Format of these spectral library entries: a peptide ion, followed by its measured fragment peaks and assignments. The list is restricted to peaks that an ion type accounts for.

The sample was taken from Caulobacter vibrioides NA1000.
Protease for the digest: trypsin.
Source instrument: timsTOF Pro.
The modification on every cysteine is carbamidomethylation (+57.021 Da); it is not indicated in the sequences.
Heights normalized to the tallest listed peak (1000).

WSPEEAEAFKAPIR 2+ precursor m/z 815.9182
1630.822: 1000 precursor
1357.710: 412 y12
1444.747: 65 y13
802.490: 39 y7
456.294: 34 y4
385.257: 32 y3
1002.568: 30 y9
731.454: 20 y6
931.543: 18 y8
1131.607: 16 y10
829.332: 15 b7
1260.669: 12 y11
629.258: 12 b5
500.212: 11 b4
584.382: 11 y5
Assignment confidence: 0.99

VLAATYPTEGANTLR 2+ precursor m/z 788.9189
958.494: 1000 y9
1121.552: 368 y10
601.331: 320 b6-H2O
619.346: 235 b6
1364.679: 182 y13
456.284: 136 b5
574.324: 123 y5
284.195: 113 b3
1222.604: 84 y11
1293.644: 82 y12
355.233: 68 b4
407.191: 63 internal AATY
631.347: 50 y6
861.440: 42 y8
739.380: 37 y14^2+
941.480: 35 y9-NH3
561.286: 31 y10^2+
673.833: 29 y13-H2O^2+
Assignment confidence: 0.99

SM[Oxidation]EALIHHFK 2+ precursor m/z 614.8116
1228.613: 1000 precursor
582.810: 405 precursor-CH4SO^2+
568.299: 221 y4
364.115: 162 b3
994.543: 138 y8
865.510: 115 y7
681.386: 76 y5
548.235: 64 b5
597.325: 60 b6-CH4SO
235.073: 59 b2
605.807: 40 precursor-H2O^2+
935.454: 39 b8
551.264: 34 y4-NH3
661.326: 29 b6
794.478: 24 y6
Assignment confidence: 0.99

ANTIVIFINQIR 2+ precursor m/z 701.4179
903.548: 1000 y7
1002.595: 430 y8
643.389: 413 y5
499.278: 326 b5
530.306: 204 y4
742.423: 157 b7-NH3
1115.702: 143 y9
790.453: 132 y6
584.378: 126 a6
261.160: 98 internal IF
395.727: 94 y6^2+
741.420: 83 b7-H2O
886.506: 83 y7-NH3
382.211: 74 b4-H2O
612.374: 62 b6
773.440: 53 y6-NH3
Assignment confidence: 0.99

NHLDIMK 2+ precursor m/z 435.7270
252.111: 1000 b2
619.344: 579 y5
480.223: 529 b4
463.196: 511 b4-NH3
278.152: 458 y2
576.280: 287 b5-NH3
479.260: 282 internal HLDI
348.165: 256 b3-NH3
593.304: 211 b5
235.079: 197 b2-NH3
342.201: 197 internal LDI
473.247: 175 internal LDIM
706.338: 175 b6-H2O
365.197: 166 b3
575.295: 85 b5-H2O
Assignment confidence: 0.90

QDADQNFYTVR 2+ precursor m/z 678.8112
1356.614: 1000 precursor
538.293: 490 y4
799.406: 396 y6
927.465: 324 y7
802.304: 225 b7-NH3
375.235: 201 y3
413.130: 200 b4-NH3
685.366: 186 y5
1042.488: 119 y8
558.218: 99 b5
655.236: 84 b6-NH3
455.231: 71 y7-H2O^2+
Assignment confidence: 0.99